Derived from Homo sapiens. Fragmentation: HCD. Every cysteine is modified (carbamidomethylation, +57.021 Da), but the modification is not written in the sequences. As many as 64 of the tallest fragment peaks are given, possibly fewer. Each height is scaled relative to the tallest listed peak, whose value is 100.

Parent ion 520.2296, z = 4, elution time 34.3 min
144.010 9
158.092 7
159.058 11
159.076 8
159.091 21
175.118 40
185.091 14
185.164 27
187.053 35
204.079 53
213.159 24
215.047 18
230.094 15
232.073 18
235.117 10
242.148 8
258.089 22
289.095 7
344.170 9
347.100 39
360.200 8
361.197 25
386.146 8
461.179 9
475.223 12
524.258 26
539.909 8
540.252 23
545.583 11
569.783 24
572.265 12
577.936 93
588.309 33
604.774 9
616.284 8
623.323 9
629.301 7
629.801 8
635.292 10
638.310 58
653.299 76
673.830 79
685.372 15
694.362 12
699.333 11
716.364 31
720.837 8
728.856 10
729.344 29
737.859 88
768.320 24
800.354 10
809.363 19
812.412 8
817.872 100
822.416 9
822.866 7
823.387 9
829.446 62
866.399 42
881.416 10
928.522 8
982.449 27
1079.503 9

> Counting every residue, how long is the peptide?
Residues: 16.

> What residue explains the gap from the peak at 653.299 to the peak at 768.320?
The observed gap, 115.021, agrees with the residue mass of aspartate (D), 115.027.

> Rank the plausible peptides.
CADPCQAHRTLDEYWR, 0.99

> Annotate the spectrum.
175.12 y1 +R, 361.20 y2 +W, 524.26 y3 +Y, 653.30 y4 +E, 768.32 y5 +D, 881.42 y6 +L, 982.45 y7 +T, 569.78 y8²⁺ +R, 638.31 y9²⁺ +H, 673.83 y10²⁺ +A, 737.86 y11²⁺ +Q, 817.87 y12²⁺ +C, 545.58 y12³⁺, 866.40 y13²⁺ +P, 577.94 y13³⁺, 616.28 y14³⁺ +D, 232.07 b2 +CA, 347.10 b3 +D, 158.09 y1-NH3, 344.17 y2-NH3, 635.29 y4-H2O, 629.30 y9-H2O²⁺, 629.80 y9-NH3²⁺, 728.86 y11-H2O²⁺, 729.34 y11-NH3²⁺, 809.36 y12-NH3²⁺, 204.08 a2, 230.09 int(PC-CO), 258.09 int(PC), 289.10 int(CQ), 386.15 int(PCQ), 159.09 imm. W

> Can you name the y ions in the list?
y1, y2, y3, y4, y5, y6, y7, y8, y9, y10, y11, y12, y13 and y14.

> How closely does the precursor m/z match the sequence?
The theoretical m/z is 520.2296, which gives an error of -0.1 ppm.

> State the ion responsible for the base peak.
The identity of the m/z 817.872 peak is y12²⁺: the last 12 residues (CQAHRTLDEYWR), charge 2+.